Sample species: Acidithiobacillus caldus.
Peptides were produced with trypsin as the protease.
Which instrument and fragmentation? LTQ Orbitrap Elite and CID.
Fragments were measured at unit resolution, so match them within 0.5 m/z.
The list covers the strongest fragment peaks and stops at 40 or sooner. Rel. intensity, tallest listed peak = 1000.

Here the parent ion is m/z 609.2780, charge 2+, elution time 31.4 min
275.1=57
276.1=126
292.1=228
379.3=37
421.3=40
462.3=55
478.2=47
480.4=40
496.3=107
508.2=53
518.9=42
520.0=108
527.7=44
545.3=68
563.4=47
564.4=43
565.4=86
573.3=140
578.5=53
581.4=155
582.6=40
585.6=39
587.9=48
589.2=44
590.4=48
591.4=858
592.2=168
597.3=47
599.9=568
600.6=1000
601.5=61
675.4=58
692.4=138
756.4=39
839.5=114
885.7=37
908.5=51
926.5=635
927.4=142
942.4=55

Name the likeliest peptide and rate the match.
YQSFTEADTR
Confidence: almost certain
Close rivals: n/a

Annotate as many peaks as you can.
600.6 → precursor-H2O^2
591.4 → y5
926.5 → y8
292.1 → b2
592.2 → y5 isotope
927.4 → y8 isotope
573.3 → y5-H2O
692.4 → y6
276.1 → y2
839.5 → y7
675.4 → y6-NH3
275.1 → b2-NH3
942.4 → b8
462.3 → y4
508.2 → b4-H2O
908.5 → y8-H2O
756.4 → b6
379.3 → b3

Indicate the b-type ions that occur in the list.
b2, b3, b6 and b8.

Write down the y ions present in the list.
y2, y4, y5, y6, y7 and y8.

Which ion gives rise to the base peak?
For m/z 600.6, the assignment is precursor-H2O^2: the whole peptide after loss of water.